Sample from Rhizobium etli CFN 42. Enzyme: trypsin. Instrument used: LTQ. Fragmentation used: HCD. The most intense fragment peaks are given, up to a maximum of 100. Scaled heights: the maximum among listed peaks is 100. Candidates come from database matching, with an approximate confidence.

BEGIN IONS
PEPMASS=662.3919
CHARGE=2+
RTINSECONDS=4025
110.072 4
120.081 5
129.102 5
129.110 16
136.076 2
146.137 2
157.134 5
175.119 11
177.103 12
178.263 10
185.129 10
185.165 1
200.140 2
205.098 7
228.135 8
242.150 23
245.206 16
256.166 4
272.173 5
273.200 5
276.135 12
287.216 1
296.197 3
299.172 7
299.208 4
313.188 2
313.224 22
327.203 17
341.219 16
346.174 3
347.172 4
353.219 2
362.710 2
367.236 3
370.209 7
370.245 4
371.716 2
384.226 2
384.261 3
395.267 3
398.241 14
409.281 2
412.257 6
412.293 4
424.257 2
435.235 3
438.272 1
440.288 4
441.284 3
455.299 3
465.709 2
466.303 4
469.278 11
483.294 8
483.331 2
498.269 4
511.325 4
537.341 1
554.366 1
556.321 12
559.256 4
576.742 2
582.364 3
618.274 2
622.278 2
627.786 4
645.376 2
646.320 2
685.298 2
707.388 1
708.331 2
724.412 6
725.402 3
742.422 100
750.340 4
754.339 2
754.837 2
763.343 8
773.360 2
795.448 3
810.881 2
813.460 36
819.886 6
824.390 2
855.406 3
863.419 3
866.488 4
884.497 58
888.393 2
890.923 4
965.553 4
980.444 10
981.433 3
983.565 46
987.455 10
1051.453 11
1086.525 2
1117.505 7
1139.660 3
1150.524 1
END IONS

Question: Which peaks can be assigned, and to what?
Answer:
a2: 157.134
y1: 175.119
b2: 185.129
internal-AGV: 228.135
b3: 242.150
internal-GVV: 256.166
internal-QLA: 313.188
a4: 313.224
internal-AGVV: 327.203
b4: 341.219
y7-18^2+: 362.710
y7^2+: 371.716
a5: 412.293
b5: 440.288
a6: 483.331
b6: 511.325
a7: 554.366
y5-18: 556.321
b7: 582.364
y6: 645.376
y7-18: 724.412
y7-17: 725.402
y7: 742.422
y8-18: 795.448
y8: 813.460
y9-18: 866.488
y9: 884.497
y10: 983.565
y12: 1139.660

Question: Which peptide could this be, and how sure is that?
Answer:
- IAGVVAAPASQLAR (prob. 99%)
Looks chimeric with: GFAALGVDHHGNTGSEPYR (3+), giving b2 205.098, b3 276.135, b4 347.172, y3 435.235, y6 708.331, y9 980.444, y10 1117.505